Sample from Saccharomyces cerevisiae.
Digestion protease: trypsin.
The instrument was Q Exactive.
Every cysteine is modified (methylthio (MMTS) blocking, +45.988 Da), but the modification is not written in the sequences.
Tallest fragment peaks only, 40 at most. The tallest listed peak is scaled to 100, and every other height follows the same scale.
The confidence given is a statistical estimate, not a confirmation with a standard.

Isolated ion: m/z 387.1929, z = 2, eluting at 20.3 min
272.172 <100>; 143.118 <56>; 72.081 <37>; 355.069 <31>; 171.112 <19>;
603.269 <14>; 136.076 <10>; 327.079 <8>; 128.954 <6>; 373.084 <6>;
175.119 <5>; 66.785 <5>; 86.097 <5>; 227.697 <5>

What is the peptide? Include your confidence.
AVSEDPR
ID confidence: probable, 95%
Lower-ranked matches: n/a

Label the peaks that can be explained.
72.081	immonium V
143.118	a2+
171.112	b2+
175.119	y1+
272.172	y2+
603.269	y5+